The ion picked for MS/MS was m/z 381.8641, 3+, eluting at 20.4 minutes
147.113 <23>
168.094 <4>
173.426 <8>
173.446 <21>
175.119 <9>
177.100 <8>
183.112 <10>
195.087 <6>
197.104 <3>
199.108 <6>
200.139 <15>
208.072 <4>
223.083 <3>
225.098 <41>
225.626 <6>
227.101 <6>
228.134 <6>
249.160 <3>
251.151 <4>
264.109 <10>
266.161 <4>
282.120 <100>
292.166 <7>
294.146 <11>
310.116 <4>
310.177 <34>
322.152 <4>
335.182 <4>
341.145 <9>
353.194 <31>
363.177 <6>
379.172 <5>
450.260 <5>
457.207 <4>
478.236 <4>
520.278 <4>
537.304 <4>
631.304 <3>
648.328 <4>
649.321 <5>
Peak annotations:
m/z 147.113: y1
m/z 310.177: y2
m/z 537.304: y4
m/z 225.098: b2
m/z 282.120: b3
m/z 478.236: b5
m/z 292.166: y2-H2O
m/z 520.278: y4-NH3
m/z 648.328: y5-H2O
m/z 649.321: y5-NH3
m/z 264.109: b3-H2O
m/z 363.177: b4-H2O
m/z 197.104: a2
m/z 195.087: int(HG)
m/z 199.108: int(PE-CO)
m/z 200.139: int(NI-CO)
m/z 227.101: int(PE)
m/z 228.134: int(NI)
m/z 341.145: int(PEN)
Top hit: SHGVPENIYK, firm, 99%
Modified residues: none
Calculated monoisotopic mass: 1142.5720 Da
Protein: 4-hydroxy-3-methylbut-2-enyl diphosphate reductase (ispH, Q187C6)
Location: 73-82

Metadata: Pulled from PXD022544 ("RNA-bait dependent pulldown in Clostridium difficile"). Species sampled: Clostridioides difficile 630. Conditions of this sample: strain: 630; material: cell lysate; extract: RNA-bait pull-down eluate (streptavidin beads). The peptides result from digestion with trypsin. For these measurements the instrument was Orbitrap Fusion and fragmentation was done by HCD.